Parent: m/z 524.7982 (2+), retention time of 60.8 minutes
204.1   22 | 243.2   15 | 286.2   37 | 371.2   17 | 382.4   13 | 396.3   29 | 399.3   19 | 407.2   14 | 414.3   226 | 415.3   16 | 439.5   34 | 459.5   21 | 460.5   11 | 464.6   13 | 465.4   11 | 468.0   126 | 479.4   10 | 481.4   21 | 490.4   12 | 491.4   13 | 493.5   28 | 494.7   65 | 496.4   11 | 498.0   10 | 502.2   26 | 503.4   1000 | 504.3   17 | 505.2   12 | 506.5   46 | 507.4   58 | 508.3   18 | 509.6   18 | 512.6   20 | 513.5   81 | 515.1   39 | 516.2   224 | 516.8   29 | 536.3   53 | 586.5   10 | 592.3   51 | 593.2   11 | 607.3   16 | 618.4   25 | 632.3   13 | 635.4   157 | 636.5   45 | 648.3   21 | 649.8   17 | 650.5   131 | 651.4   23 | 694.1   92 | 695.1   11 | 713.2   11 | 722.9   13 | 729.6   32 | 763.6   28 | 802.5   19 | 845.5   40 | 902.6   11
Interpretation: (+43.01)-AGNIHVPIGK
Confidence in the match: 0.85
Alternative assignments: another sequence or form, 0.15
Modifications: carbamylation on the N-terminus
Cleavages seen: 7 of 9
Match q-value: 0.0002
Protein: Large ribosomal subunit protein uL1 (rplA, Q06797)
Residues: 168-177
Taxon: Bacillus subtilis
Precursor neutral mass: 1047.582 Da
Order taken from the database: P7-I8, G9-K10
Annotated peaks: 204.1: y2, 286.2: b3, 396.3: y4-H2O, 414.3: y4, 415.3: y4 M+1, 439.5: y8^2+, 468.0: y9^2+, 513.5: y5, 516.2: precursor-H2O^2+, 536.3: b5, 618.4: b6-NH3, 635.4: b6, 636.5: b6 M+1, 650.5: y6, 651.4: y6 M+1, 763.6: y7, 845.5: b8

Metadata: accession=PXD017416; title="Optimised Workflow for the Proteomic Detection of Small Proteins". The sample is from Bacillus subtilis subsp. subtilis str. 168. The sample: strain: 168 trp+; material: cells; extract: Lys-C digest; method: LTQ Orbitrap Elite, CID. Fragmentation used: CID. Low-resolution MS/MS; allow 0.5 m/z on fragment masses.